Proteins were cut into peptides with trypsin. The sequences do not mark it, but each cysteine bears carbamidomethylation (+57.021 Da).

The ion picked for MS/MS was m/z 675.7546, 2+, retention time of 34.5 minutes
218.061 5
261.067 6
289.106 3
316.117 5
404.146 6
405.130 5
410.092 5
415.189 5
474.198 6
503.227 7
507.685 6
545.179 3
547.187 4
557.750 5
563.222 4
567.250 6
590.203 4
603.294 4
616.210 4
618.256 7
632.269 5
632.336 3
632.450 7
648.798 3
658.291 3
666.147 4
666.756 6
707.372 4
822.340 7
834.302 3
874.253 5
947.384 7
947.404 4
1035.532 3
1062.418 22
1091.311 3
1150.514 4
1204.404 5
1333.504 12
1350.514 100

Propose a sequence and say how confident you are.
CGADWEEY[Phospho]IK (very strong)

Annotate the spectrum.
mz,ion
218.061,b(2)
474.198,y(6) 2+
503.227,y(3)
590.203,b(5)
632.269,y(4)
666.756,precursor-H2O 2+
947.384,y(6)
1062.418,y(7)
1091.311,b(8)
1204.404,b(9)
1350.514,precursor

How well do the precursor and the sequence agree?
m/z (calc) = 675.7572; error = -3.9 ppm.

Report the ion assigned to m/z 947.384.
What appears at m/z 947.384 is y(6), namely the last 6 residues (WEEYIK), charge 1+.

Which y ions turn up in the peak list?
y3, y4, y6 and y7.